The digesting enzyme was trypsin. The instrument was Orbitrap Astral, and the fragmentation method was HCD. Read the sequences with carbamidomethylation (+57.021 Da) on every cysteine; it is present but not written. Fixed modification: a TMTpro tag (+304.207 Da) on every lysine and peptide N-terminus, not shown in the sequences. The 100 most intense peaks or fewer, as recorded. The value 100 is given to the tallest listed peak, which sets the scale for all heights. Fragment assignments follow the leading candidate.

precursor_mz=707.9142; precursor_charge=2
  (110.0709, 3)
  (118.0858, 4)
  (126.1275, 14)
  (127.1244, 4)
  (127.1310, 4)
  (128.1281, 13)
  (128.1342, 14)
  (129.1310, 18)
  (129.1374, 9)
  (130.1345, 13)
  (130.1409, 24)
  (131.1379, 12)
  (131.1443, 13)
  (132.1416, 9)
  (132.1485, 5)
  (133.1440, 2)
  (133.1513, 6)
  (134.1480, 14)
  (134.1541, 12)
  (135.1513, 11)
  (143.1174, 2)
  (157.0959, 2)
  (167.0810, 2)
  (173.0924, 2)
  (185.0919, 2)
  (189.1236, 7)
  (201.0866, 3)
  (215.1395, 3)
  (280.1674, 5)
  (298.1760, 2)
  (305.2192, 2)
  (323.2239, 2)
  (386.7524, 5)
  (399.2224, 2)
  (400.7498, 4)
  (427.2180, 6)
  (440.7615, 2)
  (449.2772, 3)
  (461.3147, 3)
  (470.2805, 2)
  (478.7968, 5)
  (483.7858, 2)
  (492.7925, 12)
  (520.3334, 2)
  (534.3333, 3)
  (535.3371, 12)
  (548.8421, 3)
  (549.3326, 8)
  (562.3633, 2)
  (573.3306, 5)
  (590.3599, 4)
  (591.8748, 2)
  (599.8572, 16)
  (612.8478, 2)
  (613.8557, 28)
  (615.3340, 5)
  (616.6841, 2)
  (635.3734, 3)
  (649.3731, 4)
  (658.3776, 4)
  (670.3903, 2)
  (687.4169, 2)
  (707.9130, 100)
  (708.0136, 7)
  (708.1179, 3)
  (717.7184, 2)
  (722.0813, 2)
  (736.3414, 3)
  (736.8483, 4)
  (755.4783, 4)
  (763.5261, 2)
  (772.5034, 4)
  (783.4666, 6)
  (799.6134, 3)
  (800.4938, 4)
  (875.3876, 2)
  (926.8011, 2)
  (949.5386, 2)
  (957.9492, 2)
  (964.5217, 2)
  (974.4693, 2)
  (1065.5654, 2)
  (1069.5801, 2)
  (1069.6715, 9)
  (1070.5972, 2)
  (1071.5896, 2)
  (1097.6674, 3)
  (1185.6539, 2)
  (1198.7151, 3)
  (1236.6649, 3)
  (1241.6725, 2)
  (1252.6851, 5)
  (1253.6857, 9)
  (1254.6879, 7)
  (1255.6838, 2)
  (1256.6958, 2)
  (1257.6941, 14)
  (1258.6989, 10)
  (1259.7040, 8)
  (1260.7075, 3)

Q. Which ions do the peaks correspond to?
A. 118.0858 (y1 +V) | 189.1236 (y2 +A) | 615.3340 (y6) | 461.3147 (b1 +R) | 590.3599 (b2 +E) | 687.4169 (b3 +P) | 800.4938 (b4 +L) | 449.2772 (b5++ +P) | 492.7925 (b6++ +S) | 1097.6674 (b7 +L) | 549.3326 (b7++) | 613.8557 (b8++ +E) | 649.3731 (b9++ +A) | 573.3306 (b2-NH3) | 670.3903 (b3-NH3) | 783.4666 (b4-NH3) | 440.7615 (b5-NH3++) | 483.7858 (b6-H2O++) | 562.3633 (a2) | 772.5034 (a4) | 1069.6715 (a7) | 707.9130 (precursor++) | 280.1674 (int LPS-H2O) | 298.1760 (int LPS) | 427.2180 (int PSLE) | 126.1275 (reporter ion) | 127.1244 (reporter ion) | 127.1310 (reporter ion) | 128.1281 (reporter ion) | 128.1342 (reporter ion) | 129.1310 (reporter ion) | 129.1374 (reporter ion) | 130.1345 (reporter ion) | 130.1409 (reporter ion) | 131.1379 (reporter ion) | 131.1443 (reporter ion) | 132.1416 (reporter ion) | 132.1485 (reporter ion) | 133.1440 (reporter ion) | 133.1513 (reporter ion) | 134.1480 (reporter ion) | 134.1541 (reporter ion) | 135.1513 (reporter ion)

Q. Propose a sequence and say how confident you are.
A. REPLPSLEAV (very strong, 99%)